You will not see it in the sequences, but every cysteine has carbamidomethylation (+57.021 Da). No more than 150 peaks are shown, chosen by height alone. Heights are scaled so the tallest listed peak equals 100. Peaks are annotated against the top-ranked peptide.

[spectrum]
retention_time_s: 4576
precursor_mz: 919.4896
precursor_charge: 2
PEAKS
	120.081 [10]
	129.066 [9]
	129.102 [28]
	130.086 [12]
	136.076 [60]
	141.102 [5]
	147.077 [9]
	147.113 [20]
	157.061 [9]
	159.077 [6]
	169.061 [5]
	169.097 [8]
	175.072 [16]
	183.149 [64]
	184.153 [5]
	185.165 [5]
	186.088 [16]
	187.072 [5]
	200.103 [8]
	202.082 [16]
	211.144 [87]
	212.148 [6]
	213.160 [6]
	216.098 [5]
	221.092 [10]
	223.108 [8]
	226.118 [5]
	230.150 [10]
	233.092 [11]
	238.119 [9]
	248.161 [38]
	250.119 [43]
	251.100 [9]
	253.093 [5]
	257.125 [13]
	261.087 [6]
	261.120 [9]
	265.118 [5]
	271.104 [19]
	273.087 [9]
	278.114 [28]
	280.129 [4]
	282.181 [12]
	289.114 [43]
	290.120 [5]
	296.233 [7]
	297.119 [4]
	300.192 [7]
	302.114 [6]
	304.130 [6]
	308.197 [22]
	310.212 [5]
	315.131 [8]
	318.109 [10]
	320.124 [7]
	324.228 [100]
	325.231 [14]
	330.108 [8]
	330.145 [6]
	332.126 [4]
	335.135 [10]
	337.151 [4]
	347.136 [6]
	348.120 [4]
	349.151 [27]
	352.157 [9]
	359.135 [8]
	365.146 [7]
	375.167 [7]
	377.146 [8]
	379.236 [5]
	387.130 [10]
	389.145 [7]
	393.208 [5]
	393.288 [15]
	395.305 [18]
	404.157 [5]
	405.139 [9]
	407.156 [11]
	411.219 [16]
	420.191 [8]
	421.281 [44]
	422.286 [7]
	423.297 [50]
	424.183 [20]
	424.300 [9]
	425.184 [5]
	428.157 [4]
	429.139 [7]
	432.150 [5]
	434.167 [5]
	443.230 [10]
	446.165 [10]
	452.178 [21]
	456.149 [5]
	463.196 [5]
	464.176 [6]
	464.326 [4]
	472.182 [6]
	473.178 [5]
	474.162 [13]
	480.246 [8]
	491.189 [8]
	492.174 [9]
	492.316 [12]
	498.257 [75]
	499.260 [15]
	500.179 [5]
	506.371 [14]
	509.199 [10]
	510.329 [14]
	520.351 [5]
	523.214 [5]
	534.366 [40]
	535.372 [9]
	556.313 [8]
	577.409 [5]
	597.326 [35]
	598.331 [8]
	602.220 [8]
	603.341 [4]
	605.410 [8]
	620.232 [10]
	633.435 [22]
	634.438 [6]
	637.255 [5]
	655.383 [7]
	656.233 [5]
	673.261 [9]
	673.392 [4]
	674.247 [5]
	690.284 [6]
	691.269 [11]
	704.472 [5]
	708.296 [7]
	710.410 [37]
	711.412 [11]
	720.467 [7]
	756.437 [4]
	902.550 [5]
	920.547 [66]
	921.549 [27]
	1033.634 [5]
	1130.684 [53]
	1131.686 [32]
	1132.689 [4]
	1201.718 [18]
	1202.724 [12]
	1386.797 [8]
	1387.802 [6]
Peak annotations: 129.102 -> y1-H2O | 130.086 -> y1-NH3 | 136.076 -> Imm-Y | 147.077 -> a2 | 147.113 -> y1 | 157.061 -> b2-H2O | 175.072 -> b2 | 230.150 -> y2-H2O | 248.161 -> y2 | 257.125 -> int GQA | 261.120 -> a3 | 271.104 -> b3-H2O | 282.181 -> int APL | 289.114 -> b3 | 290.120 -> b3+i | 300.192 -> int LVS | 308.197 -> int PLP | 324.228 -> int LPI | 325.231 -> int LPI+i | 335.135 -> int NYG | 347.136 -> int SNY-H2O | 349.151 -> int YGQ | 365.146 -> int SNY | 379.236 -> int APLP | 420.191 -> int YGQA | 421.281 -> int PLPI | 422.286 -> int PLPI+i | 423.297 -> int PILV | 424.183 -> a4 | 424.300 -> int PILV+i | 425.184 -> a4+i | 434.167 -> b4-H2O | 452.178 -> b4 | 463.196 -> int NYGQ | 480.246 -> y4-H2O | 491.189 -> b5-H2O | 492.174 -> b5-NH3 | 498.257 -> y4 | 499.260 -> y4+i | 509.199 -> b5 | 510.329 -> int PILVS | 534.366 -> int PLPIL | 535.372 -> int PLPIL+i | 597.326 -> y5 | 598.331 -> y5+i | 620.232 -> b6-NH3 | 633.435 -> int PLPILV | 634.438 -> int PLPILV+i | 637.255 -> b6 | 673.392 -> int PILVSY | 690.284 -> b7-H2O | 691.269 -> b7-NH3 | 708.296 -> b7 | 710.410 -> y6 | 711.412 -> y6+i | 1033.634 -> y9 | 1130.684 -> y10 | 1131.686 -> y10+i | 1132.689 -> y10+2i | 1201.718 -> y11 | 1202.724 -> y11+i | 1386.797 -> y13 | 1387.802 -> y13+i
Leading candidate: SSNYGQAPLPILVSYTK (99%)
Modified residues: none; Formula: C84H132N20O26; Monoisotopic mass: 1836.9622 Da; Backbone bonds with an ion: 12 of 16; Measured neutral mass: 1836.965 Da; Stretches of unproven order: L9-I11, S14-Y15

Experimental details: The digestion used trypsin. The mass spectrometer used was Q Exactive, with HCD as the fragmentation method.